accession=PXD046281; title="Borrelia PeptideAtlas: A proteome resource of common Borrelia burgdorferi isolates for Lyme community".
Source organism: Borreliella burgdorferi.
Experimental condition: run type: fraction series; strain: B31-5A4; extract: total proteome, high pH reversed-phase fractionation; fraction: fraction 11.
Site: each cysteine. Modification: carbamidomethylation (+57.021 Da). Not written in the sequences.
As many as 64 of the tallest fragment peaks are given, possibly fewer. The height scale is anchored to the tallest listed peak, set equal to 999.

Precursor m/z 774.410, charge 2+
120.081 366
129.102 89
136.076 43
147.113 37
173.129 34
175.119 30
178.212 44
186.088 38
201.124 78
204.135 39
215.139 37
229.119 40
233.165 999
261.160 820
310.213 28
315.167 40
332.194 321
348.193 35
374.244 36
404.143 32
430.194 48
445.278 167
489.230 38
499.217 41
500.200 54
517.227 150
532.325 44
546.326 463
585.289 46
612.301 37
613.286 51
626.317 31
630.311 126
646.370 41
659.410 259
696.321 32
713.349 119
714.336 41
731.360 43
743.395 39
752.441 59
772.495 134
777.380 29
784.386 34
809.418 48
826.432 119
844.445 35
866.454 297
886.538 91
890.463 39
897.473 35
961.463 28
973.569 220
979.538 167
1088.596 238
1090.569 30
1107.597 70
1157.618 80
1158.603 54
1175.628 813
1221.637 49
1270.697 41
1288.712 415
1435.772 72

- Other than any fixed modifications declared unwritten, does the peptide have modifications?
  Yes, the peptide carries acetylation on the N-terminus.

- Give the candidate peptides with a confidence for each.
  [Acetyl]-VSNSSILCSIAINK
Confidence in the match: confident, 99%
Alternatives: none found

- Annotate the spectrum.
  y1-H2O 129.102 | y1 147.113 | a2 201.124 | b2 229.119 | y2 261.160 | a3 315.167 | y3 374.244 | b4 430.194 | y4 445.278 | a5 489.230 | b5-H2O 499.217 | b5-NH3 500.200 | b5 517.227 | b6-H2O 612.301 | b6-NH3 613.286 | b6 630.311 | b7 743.395

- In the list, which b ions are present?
  b2, b4, b5, b6 and b7.

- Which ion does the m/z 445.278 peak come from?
  m/z 445.278: y4, the last 4 residues (AINK), charge 1+.